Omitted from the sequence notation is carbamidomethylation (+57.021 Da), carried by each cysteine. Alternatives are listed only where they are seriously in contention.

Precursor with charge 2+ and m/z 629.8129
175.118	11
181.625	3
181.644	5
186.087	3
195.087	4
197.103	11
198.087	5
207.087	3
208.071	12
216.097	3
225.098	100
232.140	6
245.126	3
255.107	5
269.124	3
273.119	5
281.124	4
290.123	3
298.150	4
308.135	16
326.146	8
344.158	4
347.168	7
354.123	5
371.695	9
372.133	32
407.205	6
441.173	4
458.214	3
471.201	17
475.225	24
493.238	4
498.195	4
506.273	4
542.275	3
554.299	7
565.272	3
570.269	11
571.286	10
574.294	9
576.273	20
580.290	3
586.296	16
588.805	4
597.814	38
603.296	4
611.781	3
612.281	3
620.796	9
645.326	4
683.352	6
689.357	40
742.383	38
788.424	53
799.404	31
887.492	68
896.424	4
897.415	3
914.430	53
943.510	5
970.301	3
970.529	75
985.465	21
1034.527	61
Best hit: SHM[Oxidation]VVLTQGDR
Chance of being right: 99%
PTMs: oxidation on M3; Formula: C51H87N17O18S; Calculated mass: 1257.6136 Da; Share of listed intensity explained: 68%; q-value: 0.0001; Protein's organism: Saccharomyces cerevisiae; Order not shown by the fragments: G9-D10
Assignments: 175.118 = y1, 186.087 = int(QG), 197.103 = a2, 207.087 = b2-H2O, 225.098 = b2, 273.119 = y2-NH3, 308.135 = b3-CH4SO, 347.168 = y3, 354.123 = b3-H2O, 372.133 = b3, 407.205 = b4-CH4SO, 471.201 = b4, 475.225 = y4, 506.273 = b5-CH4SO, 542.275 = a5, 554.299 = y10-CH4SO++, 570.269 = b5, 576.273 = y5, 586.296 = y10++, 597.814 = parent-CH4SO++, 683.352 = b6, 689.357 = y6, 788.424 = y7, 887.492 = y8, 970.529 = y9-CH4SO, 1034.527 = y9

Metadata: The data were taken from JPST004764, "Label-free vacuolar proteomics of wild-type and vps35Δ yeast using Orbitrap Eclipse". Sample from Saccharomyces cerevisiae. Experimental condition: strain: BY4741; material: isolated vacuoles; genotype: vps35 deletion; time: stationary phase. Digestion of the proteins employed trypsin. The instrument in this experiment was Orbitrap Eclipse; ions were fragmented by HCD.